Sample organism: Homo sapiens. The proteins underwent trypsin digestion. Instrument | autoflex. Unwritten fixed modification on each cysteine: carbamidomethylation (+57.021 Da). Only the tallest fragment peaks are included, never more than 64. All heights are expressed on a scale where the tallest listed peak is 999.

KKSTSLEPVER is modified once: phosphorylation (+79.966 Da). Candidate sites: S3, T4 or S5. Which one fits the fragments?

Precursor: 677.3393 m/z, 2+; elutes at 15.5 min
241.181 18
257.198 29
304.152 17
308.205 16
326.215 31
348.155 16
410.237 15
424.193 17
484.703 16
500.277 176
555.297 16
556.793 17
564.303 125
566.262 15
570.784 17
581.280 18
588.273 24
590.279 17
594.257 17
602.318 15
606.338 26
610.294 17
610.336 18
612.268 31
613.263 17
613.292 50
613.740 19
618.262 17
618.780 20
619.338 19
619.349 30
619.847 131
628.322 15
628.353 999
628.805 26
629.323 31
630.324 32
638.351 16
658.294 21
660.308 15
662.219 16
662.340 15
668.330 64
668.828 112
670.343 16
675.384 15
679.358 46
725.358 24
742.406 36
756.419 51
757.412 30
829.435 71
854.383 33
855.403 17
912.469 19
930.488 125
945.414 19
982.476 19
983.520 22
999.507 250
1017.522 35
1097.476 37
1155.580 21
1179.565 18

It is on S3, making the peptide KKS[Phospho]TSLEPVER. The ions b3 at 424.193 and y8 at 930.488 fit S3 and not T4. It is S3, and not S5, that fits b3 at 424.193, y7 at 829.435 and y8 at 930.488.

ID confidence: very high
Peak annotations: 257.198: b2 | 326.215: b3-H3PO4 | 424.193: b3 | 500.277: y4 | 564.303: y10-H3PO4²⁺ | 581.280: b10-H2O²⁺ | 590.279: b10²⁺ | 594.257: b5-H2O | 612.268: b5 | 613.292: y10²⁺ | 628.353: parent-H3PO4²⁺ | 629.323: y5 | 668.330: parent-H2O²⁺ | 668.828: parent-NH3²⁺ | 725.358: b6 | 742.406: y6 | 756.419: b7-H3PO4 | 829.435: y7 | 912.469: y8-H2O | 930.488: y8 | 999.507: y9-H3PO4 | 1097.476: y9 | 1179.565: b10